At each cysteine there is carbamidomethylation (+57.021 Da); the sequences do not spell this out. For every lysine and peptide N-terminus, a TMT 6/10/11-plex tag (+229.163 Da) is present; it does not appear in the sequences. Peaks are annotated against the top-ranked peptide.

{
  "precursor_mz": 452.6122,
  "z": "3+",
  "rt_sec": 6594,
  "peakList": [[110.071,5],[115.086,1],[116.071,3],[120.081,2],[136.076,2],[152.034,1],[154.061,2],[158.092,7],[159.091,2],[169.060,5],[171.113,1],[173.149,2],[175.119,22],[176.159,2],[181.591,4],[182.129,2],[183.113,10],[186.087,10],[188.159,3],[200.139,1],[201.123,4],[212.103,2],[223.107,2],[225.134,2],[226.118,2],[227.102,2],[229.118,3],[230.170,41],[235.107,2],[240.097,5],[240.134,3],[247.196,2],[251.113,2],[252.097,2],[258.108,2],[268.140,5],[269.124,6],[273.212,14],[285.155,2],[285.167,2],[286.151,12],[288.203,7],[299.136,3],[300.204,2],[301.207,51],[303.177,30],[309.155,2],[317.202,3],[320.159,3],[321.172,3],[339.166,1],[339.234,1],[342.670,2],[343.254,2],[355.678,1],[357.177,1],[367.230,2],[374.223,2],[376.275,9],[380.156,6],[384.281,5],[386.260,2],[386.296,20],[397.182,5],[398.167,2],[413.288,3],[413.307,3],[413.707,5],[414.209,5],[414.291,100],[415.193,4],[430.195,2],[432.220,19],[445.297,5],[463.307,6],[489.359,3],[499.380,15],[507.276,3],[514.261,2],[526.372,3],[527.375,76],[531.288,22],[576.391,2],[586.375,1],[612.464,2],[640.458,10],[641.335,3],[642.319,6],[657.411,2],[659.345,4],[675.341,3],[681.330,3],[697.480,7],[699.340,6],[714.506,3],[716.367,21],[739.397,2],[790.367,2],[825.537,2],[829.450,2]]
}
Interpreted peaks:
mz,ion
175.119,y1
303.177,y2
432.220,y3
531.288,y4
659.345,y5
716.367,y6
829.450,y7
301.207,b1
414.291,b2
527.375,b3
640.458,b4
697.480,b5
825.537,b6
158.092,y1-NH3
285.167,y2-H2O
286.151,y2-NH3
414.209,y3-H2O
415.193,y3-NH3
514.261,y4-NH3
641.335,y5-H2O
642.319,y5-NH3
321.172,y5-H2O++
699.340,y6-NH3
273.212,a1
386.296,a2
499.380,a3
612.464,a4
171.113,LG internal
186.087,GQ internal
201.123,VE-CO internal
229.118,VE internal
240.097,EQ-H2O internal
258.108,EQ internal
285.155,GQV internal
339.166,QVE-H2O internal
357.177,QVE internal
230.170,tag ion
Call: ALLLGQVEQR - secure, 99%
Mods: only the fixed ones
Error: +0.9 ppm
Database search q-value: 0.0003
Measured neutral mass: 1354.815 Da
Order not shown by the fragments: none

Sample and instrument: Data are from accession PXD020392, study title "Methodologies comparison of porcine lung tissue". The sample was sourced from Sus scrofa domesticus. Recorded for this sample: material: lung tissue; tmt mix: control and hydrogen sulfide inhalation lung samples; fraction: fraction 4. Proteolysis: trypsin. Instrument: Orbitrap Fusion Lumos (fragmentation by HCD).